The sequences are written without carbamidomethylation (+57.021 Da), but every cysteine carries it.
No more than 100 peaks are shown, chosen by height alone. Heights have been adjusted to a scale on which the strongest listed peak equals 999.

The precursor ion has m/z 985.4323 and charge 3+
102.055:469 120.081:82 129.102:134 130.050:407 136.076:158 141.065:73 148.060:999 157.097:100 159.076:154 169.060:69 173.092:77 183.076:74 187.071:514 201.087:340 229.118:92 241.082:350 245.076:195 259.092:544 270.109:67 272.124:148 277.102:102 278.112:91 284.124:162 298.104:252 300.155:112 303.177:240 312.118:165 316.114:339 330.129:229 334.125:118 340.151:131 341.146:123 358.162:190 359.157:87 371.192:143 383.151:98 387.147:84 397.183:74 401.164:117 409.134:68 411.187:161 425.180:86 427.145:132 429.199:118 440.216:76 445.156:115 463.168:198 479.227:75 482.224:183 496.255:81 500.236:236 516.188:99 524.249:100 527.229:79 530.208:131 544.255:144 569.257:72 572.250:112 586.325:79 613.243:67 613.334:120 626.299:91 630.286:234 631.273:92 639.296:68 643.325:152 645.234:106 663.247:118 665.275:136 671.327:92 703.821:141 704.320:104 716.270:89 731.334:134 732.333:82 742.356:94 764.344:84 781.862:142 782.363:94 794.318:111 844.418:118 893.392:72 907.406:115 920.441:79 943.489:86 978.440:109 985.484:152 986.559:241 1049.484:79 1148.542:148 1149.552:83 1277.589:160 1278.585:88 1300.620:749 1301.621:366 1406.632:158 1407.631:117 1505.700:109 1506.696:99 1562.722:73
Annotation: 148.06: y1 +E; 277.10: y2 +E; 334.13: y3 +G; 463.17: y4 +E; 663.25: y6 +AE; 245.08: b2 +ED; 358.16: b3 +L; 429.20: b4 +A; 500.24: b5 +A; 742.36: b7 +LE; 1148.54: b10 +KDY; 1277.59: b11 +E; 639.30: b11^2; 1406.63: b12 +E; 703.82: b12^2; 1505.70: b13 +V; 1562.72: b14 +G; 781.86: b14^2; 130.05: y1-H2O; 259.09: y2-H2O; 316.11: y3-H2O; 445.16: y4-H2O; 645.23: y6-H2O; 340.15: b3-H2O; 411.19: b4-H2O; 482.22: b5-H2O; 630.29: b11-H2O^2; 102.06: a1; 129.10: VG-CO internal; 157.10: VG internal; 159.08: EG-CO internal; 169.06: EG-H2O internal; 173.09: EA-CO internal; 183.08: EA-H2O internal; 187.07: EG internal; 201.09: EA internal; 229.12: DL internal; 272.12: GVD internal; 300.16: DLA internal; 312.12: EAE-H2O internal; 330.13: EAE internal; 359.16: GVDS internal; 371.19: DLAA internal; 401.16: EAEA internal; 136.08: imm Y; 704.32: b12^2 13C; 782.36: b14^2 13C; 1149.55: b10 13C; 1278.59: b11 13C; 1407.63: b12 13C; 1506.70: b13 13C
Proposed peptide: EDLAALEKDYEEVGVDSVEAEAEEGEE
Assignment confidence: near certain, 99%
Calculated monoisotopic mass: 2953.2724 Da; Intensity explained: 59%; Bonds covered: 15 of 26; Observed mass: 2953.275 Da

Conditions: The sample under study is from Homo sapiens. Recorded for this sample: material: ejaculated spermatozoa. The fragmentation method was HCD.